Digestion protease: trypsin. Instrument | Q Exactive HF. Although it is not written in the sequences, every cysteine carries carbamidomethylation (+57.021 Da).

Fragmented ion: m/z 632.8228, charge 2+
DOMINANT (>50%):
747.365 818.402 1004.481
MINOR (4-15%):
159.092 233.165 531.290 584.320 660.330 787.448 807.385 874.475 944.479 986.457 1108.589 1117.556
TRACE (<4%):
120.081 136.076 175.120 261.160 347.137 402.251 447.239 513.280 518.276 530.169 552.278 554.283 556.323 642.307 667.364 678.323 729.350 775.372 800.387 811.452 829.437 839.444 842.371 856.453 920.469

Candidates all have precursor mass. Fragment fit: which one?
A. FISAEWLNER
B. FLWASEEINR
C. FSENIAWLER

B, i.e. FLWASEEINR. Looking at matched b and y ions, we get 5 for A, 10 for B and 3 for C.

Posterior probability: 99%
Peaks accounted for: y8 = 1004.48, y7 = 818.40, y6 = 747.37, y5 = 660.33, y4 = 531.29, a2 = 233.17, y9 = 1117.56, imm. W = 159.09, imm. F = 120.08, y7-H2O = 800.39, b2 = 261.16, y6-H2O = 729.35, y1 = 175.12, b4 = 518.28, y4-H2O = 513.28, b3 = 447.24